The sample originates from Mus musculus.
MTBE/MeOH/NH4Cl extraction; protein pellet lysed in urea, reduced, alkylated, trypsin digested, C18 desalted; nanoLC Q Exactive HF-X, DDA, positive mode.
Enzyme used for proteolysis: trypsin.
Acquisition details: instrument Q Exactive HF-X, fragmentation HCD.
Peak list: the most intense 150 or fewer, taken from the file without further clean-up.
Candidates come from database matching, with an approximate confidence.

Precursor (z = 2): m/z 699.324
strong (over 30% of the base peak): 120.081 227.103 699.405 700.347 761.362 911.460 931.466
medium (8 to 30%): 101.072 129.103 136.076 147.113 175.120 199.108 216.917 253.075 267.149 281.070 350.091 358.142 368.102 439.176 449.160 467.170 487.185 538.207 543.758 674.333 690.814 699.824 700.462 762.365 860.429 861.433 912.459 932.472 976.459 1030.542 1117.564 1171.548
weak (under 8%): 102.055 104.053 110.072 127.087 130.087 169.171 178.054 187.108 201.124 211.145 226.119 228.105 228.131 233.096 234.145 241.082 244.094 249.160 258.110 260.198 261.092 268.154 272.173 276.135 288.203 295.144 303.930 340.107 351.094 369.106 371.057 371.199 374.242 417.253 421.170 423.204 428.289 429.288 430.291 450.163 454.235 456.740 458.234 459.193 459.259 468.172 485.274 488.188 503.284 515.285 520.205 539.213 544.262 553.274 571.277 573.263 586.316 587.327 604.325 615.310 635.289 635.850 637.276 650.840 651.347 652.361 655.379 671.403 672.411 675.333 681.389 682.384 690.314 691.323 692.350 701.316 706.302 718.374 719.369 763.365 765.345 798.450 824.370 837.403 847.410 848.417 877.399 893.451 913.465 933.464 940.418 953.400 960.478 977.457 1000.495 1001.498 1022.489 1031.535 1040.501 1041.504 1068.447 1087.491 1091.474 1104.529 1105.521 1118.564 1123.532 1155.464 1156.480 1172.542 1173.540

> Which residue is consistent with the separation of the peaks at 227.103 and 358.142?
The peaks are 131.039 apart, matching methionine (M) with residue mass 131.040.

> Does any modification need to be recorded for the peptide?
No modification to report.

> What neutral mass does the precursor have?
Neutral mass = 2 × (m/z − 1.00728) = 1396.633 Da.

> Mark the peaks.
147.113 is y1, 234.145 is y2, 371.199 is y3, 458.234 is y4, 573.263 is y5, 701.316 is y6, 911.460 is y8, 1040.501 is y9, 1171.548 is y10, 227.103 is b2, 358.142 is b3, 487.185 is b4, 940.418 is b8, 129.103 is y1-H2O, 130.087 is y1-NH3, 893.451 is y8-H2O, 1022.489 is y9-H2O, 199.108 is a2, 459.193 is a4, 690.314 is prec-H2O++, 690.814 is prec-NH3++, 101.072 is Q immonium, 102.055 is E immonium, 104.053 is M immonium, 110.072 is H immonium, 228.105 is b2 13C, 488.188 is b4 13C, 912.459 is y8 13C, 913.465 is y8 13C2, 1041.504 is y9 13C, 1172.542 is y10 13C, 1173.540 is y10 13C2

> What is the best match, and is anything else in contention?
PEMEPLQDSHSK
Assignment confidence: near certain, 99%
Other candidates: -

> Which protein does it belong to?
Peripherin (Prph, P15331), residues 428 to 439.

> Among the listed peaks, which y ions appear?
y1, y2, y3, y4, y5, y6, y8, y9 and y10.